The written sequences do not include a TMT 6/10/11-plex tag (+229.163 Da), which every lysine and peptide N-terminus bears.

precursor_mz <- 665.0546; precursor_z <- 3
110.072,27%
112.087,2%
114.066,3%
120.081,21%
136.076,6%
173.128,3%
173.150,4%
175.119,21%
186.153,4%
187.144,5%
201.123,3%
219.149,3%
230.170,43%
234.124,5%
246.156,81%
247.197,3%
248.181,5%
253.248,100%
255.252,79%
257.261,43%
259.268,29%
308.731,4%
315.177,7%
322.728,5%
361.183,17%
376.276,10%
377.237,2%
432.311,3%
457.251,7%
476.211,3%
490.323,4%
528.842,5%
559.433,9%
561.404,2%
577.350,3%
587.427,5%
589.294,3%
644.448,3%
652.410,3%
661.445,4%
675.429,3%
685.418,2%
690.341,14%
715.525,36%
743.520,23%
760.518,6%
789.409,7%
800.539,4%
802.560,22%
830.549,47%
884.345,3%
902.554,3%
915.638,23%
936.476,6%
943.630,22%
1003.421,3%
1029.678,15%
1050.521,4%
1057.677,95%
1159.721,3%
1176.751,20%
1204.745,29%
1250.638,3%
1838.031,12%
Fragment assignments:
| m/z | ion |
|---|---|
| 175.119 | y1 |
| 246.156 | y2 |
| 361.183 | y3 |
| 476.211 | y4 |
| 589.294 | y5 |
| 690.341 | y6 |
| 789.409 | y7 |
| 936.476 | y8 |
| 1050.521 | y9 |
| 1250.638 | y11 |
| 587.427 | b1 |
| 644.448 | b2 |
| 322.728 | b2²⁺ |
| 743.520 | b3 |
| 830.549 | b4 |
| 943.630 | b5 |
| 1057.677 | b6 |
| 1204.745 | b7 |
| 652.410 | b8²⁺ |
| 559.433 | a1 |
| 715.525 | a3 |
| 802.560 | a4 |
| 915.638 | a5 |
| 1029.678 | a6 |
| 1176.751 | a7 |
| 173.128 | internal SI-CO |
| 201.123 | internal SI |
| 112.087 | imm(R-NH3) |
| 120.081 | imm(F) |
| 230.170 | whole tag |
Top candidate: KGVSINFVTLDDAR
Confidence: 0.99
Modified residues: only the fixed ones | Calculated mass: 1992.1410 Da | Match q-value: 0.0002 | Order taken from the database: none

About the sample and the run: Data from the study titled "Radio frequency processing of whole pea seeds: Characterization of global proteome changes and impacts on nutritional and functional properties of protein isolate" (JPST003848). Material from Lathyrus oleraceus subsp. oleraceus was analysed. The sample: material: seed protein isolate. The proteins were cleaved with trypsin. Data acquired on Q Exactive.